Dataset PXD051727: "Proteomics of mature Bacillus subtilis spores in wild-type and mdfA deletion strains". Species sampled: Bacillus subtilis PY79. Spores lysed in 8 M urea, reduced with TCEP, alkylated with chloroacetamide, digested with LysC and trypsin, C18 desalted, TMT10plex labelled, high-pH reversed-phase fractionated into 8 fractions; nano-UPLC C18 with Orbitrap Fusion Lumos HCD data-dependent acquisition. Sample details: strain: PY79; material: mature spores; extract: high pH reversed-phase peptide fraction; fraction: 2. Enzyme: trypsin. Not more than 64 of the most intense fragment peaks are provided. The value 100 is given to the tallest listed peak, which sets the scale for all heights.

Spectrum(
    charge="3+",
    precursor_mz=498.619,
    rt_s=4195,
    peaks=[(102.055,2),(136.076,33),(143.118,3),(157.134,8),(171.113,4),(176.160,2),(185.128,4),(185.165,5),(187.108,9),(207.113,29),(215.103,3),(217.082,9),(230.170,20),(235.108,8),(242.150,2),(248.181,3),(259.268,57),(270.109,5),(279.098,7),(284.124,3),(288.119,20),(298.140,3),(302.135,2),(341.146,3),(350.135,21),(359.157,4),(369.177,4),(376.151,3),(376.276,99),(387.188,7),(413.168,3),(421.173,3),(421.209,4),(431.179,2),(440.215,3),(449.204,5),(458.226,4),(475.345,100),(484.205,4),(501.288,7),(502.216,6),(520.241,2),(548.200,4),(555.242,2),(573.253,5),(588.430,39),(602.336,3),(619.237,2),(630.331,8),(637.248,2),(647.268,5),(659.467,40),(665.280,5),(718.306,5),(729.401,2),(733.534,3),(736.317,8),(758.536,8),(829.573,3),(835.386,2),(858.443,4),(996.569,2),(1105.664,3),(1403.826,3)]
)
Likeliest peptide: AYDVSEAVALVK(+229.16)
How sure: 99%
Other candidates: -
Mods: a TMT 6/10/11-plex tag on K12 | Molecular formula: C65[13C]4H113N14[15N]O21 | Calculated monoisotopic mass: 1492.8340 Da | Explained intensity: 77% | Species: Bacillus subtilis | Order not shown by the fragments: A1-Y2, S5-E6
Ions assigned:
| m/z | ion |
|---|---|
| 102.055 | immonium E |
| 136.076 | immonium Y |
| 143.118 | int AV-CO |
| 157.134 | int AL-CO |
| 171.113 | int AV |
| 185.128 | int AL |
| 187.108 | int VS |
| 207.113 | a(2)+ |
| 215.103 | int DV |
| 217.082 | int SE |
| 230.170 | whole tag |
| 235.108 | b(2)+ |
| 242.150 | int AVA |
| 270.109 | int SEA-H2O |
| 279.098 | int YD |
| 284.124 | int DVS-H2O |
| 288.119 | int SEA |
| 302.135 | int DVS |
| 350.135 | b(3)+ |
| 376.276 | y(1)+ |
| 387.188 | int VSEA |
| 421.209 | a(4)+ |
| 431.179 | int DVSE |
| 449.204 | b(4)+ |
| 475.345 | y(2)+ |
| 588.430 | y(3)+ |
| 647.268 | b(6)-H2O+ |
| 659.467 | y(4)+ |
| 665.280 | b(6)+ |
| 718.306 | b(7)-H2O+ |
| 736.317 | b(7)+ |
| 758.536 | y(5)+ |
| 829.573 | y(6)+ |
| 835.386 | b(8)+ |